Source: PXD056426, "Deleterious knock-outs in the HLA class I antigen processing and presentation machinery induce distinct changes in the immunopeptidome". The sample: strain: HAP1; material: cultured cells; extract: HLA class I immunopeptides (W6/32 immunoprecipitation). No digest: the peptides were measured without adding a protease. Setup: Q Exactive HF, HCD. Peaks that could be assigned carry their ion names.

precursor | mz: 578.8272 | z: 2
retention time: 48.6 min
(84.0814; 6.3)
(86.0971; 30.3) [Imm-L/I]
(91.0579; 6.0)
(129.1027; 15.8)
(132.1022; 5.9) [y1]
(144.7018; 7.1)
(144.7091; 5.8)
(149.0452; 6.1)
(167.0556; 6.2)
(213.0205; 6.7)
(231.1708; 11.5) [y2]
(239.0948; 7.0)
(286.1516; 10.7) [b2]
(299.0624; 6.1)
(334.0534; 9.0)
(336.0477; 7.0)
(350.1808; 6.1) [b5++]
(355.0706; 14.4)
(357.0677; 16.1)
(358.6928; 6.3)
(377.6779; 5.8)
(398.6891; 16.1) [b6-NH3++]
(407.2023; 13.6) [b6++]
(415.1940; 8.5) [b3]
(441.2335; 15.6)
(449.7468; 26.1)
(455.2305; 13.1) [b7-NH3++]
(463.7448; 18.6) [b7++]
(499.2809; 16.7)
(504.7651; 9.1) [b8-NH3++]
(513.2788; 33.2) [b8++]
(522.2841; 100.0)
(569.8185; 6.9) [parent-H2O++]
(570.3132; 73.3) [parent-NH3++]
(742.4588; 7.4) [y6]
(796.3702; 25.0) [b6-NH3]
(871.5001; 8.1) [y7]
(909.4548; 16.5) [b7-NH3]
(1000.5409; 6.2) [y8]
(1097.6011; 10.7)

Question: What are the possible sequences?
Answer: REERQNIVL
ID confidence: confident, 99%
Competing matches: none

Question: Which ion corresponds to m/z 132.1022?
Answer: m/z 132.1022 is identified as y1, representing the last residue (L), charge 1+.

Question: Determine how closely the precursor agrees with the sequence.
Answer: The expected m/z is 578.8253, making the error +3.3 ppm.

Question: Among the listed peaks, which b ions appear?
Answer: b2, b3, b5, b6, b7 and b8.